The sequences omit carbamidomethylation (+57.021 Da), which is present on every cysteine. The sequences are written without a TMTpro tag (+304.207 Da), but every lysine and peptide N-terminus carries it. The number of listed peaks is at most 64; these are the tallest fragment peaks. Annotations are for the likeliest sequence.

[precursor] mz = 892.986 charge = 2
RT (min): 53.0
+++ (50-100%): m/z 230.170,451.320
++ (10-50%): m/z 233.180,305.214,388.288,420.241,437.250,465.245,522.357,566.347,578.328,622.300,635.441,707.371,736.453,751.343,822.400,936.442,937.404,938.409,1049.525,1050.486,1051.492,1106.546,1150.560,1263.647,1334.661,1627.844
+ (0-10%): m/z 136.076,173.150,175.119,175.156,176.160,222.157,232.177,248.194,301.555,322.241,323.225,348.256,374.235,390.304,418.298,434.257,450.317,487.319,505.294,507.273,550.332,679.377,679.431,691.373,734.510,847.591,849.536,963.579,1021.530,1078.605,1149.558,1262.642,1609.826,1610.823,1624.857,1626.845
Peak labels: 451.320 [y1], 465.245 [b1], 305.214 [whole tag], 822.400 [b4], 936.442 [b5], 566.347 [y2], 736.453 [y4], 578.328 [b2], 707.371 [b3], 437.250 [a1], 1106.546 [b7], 1334.661 [b9], 1049.525 [b6], 963.579 [y6], 550.332 [a2], 1021.530 [a6], 679.431 [y3], 849.536 [y5], 679.377 [a3], 1078.605 [y7]
Top hit: CLEDNLGIDK (0.99)
Chemical formula: C64[13C]14H131N15[15N]4O25S; Theoretical neutral mass: 1783.9635 Da; Backbone bonds with an ion: 9 of 9; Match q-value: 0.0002; Observed mass: 1783.957 Da
Apparently also in the isolation window: DSDEADLVLAK, charge 2, m/z 892.50; its peaks: 507.273 [b2], 522.357 [y2], 622.300 [b3], 635.441 [y3], 734.510 [y4], 751.343 [b4], 847.591 [y5], 937.404 [b6], 1050.486 [b7], 1149.558 [b8], 1262.642 [b9]

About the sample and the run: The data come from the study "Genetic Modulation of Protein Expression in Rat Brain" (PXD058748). Material from Rattus norvegicus was analysed. The sample: material: whole brain. Digestion: trypsin. Spectra were recorded on Orbitrap Fusion using HCD fragmentation.